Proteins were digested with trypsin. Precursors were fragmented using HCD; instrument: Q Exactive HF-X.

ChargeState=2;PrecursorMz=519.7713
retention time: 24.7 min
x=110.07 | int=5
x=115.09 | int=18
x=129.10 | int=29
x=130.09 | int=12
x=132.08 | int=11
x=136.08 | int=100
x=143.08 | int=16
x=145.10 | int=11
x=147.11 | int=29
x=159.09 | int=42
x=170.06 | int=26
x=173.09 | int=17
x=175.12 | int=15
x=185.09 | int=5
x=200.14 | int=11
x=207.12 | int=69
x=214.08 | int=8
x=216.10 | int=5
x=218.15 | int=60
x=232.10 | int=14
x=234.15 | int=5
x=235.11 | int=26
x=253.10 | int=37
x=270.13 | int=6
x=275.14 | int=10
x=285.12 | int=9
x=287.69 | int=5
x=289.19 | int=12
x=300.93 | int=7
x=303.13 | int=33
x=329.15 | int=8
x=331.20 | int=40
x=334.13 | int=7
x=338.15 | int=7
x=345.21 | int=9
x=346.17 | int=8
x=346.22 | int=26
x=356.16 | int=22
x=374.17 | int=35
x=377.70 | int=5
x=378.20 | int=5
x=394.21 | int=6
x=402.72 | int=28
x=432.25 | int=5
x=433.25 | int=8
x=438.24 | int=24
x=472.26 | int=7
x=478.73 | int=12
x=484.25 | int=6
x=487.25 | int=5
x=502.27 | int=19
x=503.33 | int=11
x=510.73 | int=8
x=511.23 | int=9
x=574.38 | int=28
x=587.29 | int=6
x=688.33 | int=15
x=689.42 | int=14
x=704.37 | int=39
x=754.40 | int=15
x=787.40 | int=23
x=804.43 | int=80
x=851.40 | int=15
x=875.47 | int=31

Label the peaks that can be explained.
175.12 (y1); 503.33 (y4); 574.38 (y5); 287.69 (y5++); 345.21 (y6++); 804.43 (y7); 402.72 (y7++); 875.47 (y8); 438.24 (y8++); 235.11 (b2); 787.40 (y7-NH3); 394.21 (y7-NH3++); 207.12 (a2); 136.08 (Y immonium)

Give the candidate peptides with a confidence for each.
* YAN(+0.98)DASIKR (98%)

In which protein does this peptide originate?
FAD-dependent oxidoreductase (KII88_06195, A0AB35G018, Leuconostoc gelidum), residues 143 to 151.